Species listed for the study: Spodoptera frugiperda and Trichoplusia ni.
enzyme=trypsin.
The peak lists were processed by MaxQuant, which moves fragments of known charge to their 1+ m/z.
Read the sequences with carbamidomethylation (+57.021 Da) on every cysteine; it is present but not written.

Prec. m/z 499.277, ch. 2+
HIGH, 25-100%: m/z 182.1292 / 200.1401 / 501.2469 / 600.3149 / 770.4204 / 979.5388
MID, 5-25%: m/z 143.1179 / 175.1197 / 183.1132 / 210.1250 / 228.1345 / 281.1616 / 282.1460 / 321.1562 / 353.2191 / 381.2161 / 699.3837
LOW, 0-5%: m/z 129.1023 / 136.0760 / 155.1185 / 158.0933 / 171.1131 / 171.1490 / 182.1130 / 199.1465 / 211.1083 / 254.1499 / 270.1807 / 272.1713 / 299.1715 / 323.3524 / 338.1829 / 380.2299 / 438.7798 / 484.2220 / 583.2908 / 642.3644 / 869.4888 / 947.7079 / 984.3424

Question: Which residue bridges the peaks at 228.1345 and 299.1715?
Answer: Here the gap is 71.0370, a match for alanine (A) with its residue mass of 71.0371.

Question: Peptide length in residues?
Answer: Residue count: 8.

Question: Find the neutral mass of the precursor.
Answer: The m/z less the proton mass (1.00728), all multiplied by 2, is 996.539 Da.

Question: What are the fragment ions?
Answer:
ion	m/z
y1 +R	175.1197
y2 +Y	338.1829
y3 +Y	501.2469
y4 +V	600.3149
y5 +V	699.3837
y6 +A	770.4204
y7 +V	869.4888
b2 +QV	228.1345
b3 +A	299.1715
y1-NH3	158.0933
y2-NH3	321.1562
y3-NH3	484.2220
y4-NH3	583.2908
b2-H2O	210.1250
b2-NH3	211.1083
b3-H2O	281.1616
b3-NH3	282.1460
b4-H2O	380.2299
b4-NH3	381.2161
b6-H2O	642.3644
a2	200.1401
internal-VA-CO	143.1179
internal-VA	171.1131
internal-VV-CO	171.1490
internal-VV	199.1465
internal-VAV	270.1807
immonium Y	136.0760

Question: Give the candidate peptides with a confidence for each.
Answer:
#1 QVAVVYYR, probability 0.99

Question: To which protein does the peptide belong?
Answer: Glutathione synthetase (LOC113494305, A0A7E5VJC9, Trichoplusia ni), residues 275 to 282.

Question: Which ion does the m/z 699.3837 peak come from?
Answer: Ion y5 is the peak at m/z 699.3837: the last 5 residues (VVYYR), charge 1+.

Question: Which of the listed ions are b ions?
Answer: b2 and b3.

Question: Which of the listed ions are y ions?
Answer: y1, y2, y3, y4, y5, y6 and y7.